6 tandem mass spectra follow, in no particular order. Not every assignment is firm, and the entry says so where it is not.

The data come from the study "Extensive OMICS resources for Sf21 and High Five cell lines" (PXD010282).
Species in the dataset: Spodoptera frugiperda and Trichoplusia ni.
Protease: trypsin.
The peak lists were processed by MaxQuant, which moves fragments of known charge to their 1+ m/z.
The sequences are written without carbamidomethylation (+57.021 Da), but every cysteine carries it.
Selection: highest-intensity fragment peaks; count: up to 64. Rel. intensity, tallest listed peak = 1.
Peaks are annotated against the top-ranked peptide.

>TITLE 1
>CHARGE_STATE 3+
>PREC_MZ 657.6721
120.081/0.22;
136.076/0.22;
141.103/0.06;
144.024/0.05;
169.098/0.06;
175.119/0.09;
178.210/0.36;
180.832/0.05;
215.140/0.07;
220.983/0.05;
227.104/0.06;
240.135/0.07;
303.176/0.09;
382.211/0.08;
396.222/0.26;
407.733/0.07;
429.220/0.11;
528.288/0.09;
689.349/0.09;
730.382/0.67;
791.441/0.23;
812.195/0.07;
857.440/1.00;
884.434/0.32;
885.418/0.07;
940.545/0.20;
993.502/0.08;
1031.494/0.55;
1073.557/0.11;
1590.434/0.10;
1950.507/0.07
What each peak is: 730.38 y6+ | 1031.49 b8+ | 884.43 b7+ | 120.08 immonium F | 303.18 y2+ | 175.12 y1+
Peptide: NQQIREDFPIALNEQR (high, 90%)
Precursor mass error: -1.3 ppm
Explained intensity: 34%
Neutral mass: 1969.994 Da

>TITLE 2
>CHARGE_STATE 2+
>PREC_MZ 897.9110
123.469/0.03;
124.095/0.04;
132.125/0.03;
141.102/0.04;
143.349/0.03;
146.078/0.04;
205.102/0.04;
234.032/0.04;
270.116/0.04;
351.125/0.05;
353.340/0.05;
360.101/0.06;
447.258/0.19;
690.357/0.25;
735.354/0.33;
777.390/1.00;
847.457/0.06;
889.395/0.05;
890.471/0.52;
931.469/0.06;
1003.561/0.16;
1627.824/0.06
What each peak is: -
Peptide: not identified
Neutral mass: 1793.807 Da

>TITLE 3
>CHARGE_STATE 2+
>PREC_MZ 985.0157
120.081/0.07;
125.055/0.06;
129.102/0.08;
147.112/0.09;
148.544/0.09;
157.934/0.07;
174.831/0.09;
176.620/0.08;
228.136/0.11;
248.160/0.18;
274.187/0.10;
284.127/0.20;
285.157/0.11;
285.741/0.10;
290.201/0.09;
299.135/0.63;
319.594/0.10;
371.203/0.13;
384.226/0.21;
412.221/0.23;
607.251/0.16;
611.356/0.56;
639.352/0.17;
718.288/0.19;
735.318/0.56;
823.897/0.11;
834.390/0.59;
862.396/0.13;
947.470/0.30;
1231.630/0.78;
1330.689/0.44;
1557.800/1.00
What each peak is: -
Peptide: none found
Neutral mass: 1968.017 Da

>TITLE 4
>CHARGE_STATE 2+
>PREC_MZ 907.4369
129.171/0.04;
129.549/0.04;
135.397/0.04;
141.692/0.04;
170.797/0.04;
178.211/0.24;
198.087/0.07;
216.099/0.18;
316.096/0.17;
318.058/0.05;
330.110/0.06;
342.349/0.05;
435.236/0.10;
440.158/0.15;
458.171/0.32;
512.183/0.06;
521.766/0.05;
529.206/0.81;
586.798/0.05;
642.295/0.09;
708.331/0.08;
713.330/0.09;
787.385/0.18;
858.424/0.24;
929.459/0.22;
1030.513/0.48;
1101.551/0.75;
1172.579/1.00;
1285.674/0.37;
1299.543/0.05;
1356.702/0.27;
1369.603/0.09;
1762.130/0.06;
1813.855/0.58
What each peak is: 1172.58 y10+ | 529.21 b4+ | 1285.67 y11+ | 642.30 b5+ | 708.33 b12++ | 512.18 b4-NH3+ | 586.80 y10++
Peptide: (pyro)-QKCEISEKVAVCSHR (very low, 35%) / something else (moderate, 65%)
Neutral mass: 1812.859 Da

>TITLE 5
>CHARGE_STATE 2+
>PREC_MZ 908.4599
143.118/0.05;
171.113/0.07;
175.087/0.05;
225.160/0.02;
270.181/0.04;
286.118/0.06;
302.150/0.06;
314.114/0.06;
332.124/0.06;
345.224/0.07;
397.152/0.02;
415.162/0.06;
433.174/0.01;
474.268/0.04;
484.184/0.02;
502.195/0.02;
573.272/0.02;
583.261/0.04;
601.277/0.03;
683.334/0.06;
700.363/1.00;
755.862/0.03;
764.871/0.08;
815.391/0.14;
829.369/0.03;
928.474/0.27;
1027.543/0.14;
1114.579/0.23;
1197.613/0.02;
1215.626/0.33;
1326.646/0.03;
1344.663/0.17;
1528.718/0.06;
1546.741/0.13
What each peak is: -
Peptide: not identified
Neutral mass: 1814.905 Da

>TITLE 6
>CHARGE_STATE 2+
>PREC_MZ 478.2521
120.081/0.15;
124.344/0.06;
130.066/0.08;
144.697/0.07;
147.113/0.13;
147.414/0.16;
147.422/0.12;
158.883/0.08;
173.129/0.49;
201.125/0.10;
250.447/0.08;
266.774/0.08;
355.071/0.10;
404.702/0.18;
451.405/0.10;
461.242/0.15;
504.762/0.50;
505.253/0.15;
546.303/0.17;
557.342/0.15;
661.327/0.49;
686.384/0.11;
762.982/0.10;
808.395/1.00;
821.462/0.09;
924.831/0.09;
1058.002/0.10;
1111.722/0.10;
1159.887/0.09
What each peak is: -
Peptide: no reliable match
Neutral mass: 954.490 Da